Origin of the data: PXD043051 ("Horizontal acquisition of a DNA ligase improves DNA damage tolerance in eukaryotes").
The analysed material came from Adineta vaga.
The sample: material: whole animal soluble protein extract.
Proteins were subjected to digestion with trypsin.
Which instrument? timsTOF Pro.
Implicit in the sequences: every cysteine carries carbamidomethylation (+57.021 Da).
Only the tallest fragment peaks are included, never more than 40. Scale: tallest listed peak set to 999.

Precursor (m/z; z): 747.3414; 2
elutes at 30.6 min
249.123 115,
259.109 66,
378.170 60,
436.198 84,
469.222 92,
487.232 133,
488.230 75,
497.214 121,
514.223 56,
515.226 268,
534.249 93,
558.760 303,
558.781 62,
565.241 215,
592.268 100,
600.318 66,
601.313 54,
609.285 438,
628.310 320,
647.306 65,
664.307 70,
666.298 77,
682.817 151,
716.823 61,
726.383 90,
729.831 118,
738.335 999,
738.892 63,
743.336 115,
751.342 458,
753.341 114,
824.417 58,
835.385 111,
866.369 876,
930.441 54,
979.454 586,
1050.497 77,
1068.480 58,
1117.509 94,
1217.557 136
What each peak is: 436.198 (y3 +TCR) | 565.241 (y4 +E) | 664.307 (y5 +V) | 751.342 (y6 +S) | 866.369 (y7 +D) | 979.454 (y8 +I) | 558.760 (y9++ +H) | 1217.557 (y10 +T) | 609.285 (y10++) | 682.817 (y11++ +F) | 378.170 (b3 +EFT) | 515.226 (b4 +H) | 628.310 (b5 +I) | 743.336 (b6 +D) | 259.109 (b2-H2O) | 497.214 (b4-H2O) | 249.123 (a2) | 487.232 (a4) | 600.318 (a5) | 738.335 (precursor-H2O++)
Putative peptide: EFTHIDSVETCR (firm)
Mods: only the fixed ones | Calculated mass: 1492.6616 Da | Error: +4.4 ppm | Matched intensity: 78% | Bond coverage: 9 of 11 | Order not fixed by the main ion series: T10-R12